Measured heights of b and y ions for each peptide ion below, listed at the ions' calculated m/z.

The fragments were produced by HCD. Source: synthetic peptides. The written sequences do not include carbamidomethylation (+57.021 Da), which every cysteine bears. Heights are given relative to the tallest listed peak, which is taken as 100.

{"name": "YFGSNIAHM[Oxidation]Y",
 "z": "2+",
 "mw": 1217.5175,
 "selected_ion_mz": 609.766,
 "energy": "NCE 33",
 "peaks": [[182.081,6,"y1"],[311.139,35,"b2"],[329.117,25,"y2"],[368.160,12,"b3"],[426.189,3,"y7²⁺"],[455.193,2,"b4"],[466.175,68,"y3"],[519.229,3,"b9²⁺"],[528.234,3,"y9²⁺"],[537.213,46,"y4"],[569.235,2,"b5"],[650.297,13,"y5"],[682.320,3,"b6"],[764.340,12,"y6"],[851.372,14,"y7"],[908.393,100,"y8"],[1037.451,3,"b9"],[1055.462,24,"y9"]]}

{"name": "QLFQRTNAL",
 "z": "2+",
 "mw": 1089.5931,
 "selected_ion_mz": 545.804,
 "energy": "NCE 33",
 "peaks": [[132.102,37,"y1"],[203.139,11,"y2"],[242.150,10,"b2"],[389.218,5,"b3"],[480.257,21,"b8²⁺"],[574.331,16,"y5"],[702.389,27,"y6"],[849.458,100,"y7"],[959.506,6,"b8"],[962.542,14,"y8"]]}

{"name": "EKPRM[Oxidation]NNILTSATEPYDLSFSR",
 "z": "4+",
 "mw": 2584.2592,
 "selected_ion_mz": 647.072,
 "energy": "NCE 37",
 "peaks": [[175.119,17,"y1"],[258.145,7,"b2"],[262.151,10,"y2"],[305.171,1,"y5²⁺"],[355.198,2,"b3"],[409.219,22,"y3"],[443.714,9,"b7²⁺"],[444.217,4,"y7²⁺"],[492.743,25,"y8²⁺"],[496.251,71,"y4"],[500.256,15,"b8²⁺"],[511.299,1,"b4"],[556.798,11,"b9²⁺"],[607.322,11,"b10²⁺"],[609.336,88,"y5"],[650.838,6,"b11²⁺"],[686.356,4,"b12²⁺"],[724.362,100,"y6"],[726.356,5,"b19³⁺"],[736.880,2,"b13²⁺"],[744.364,2,"y19³⁺"],[801.401,5,"b14²⁺"],[886.420,6,"b7"],[887.426,61,"y7"],[984.479,75,"y8"],[999.504,8,"b8"],[1112.588,11,"b9"],[1213.636,3,"b10"],[1371.705,2,"b12"]]}

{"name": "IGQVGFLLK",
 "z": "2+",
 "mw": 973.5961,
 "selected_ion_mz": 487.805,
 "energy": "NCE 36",
 "peaks": [[147.113,68,"y1"],[171.113,37,"b2"],[260.197,85,"y2"],[299.171,69,"b3"],[373.281,60,"y3"],[398.240,6,"b4"],[431.263,17,"y8²⁺"],[455.261,3,"b5"],[520.349,22,"y4"],[577.371,100,"y5"],[602.330,18,"b6"],[676.439,59,"y6"],[715.414,9,"b7"],[804.498,5,"y7"],[861.519,89,"y8"]]}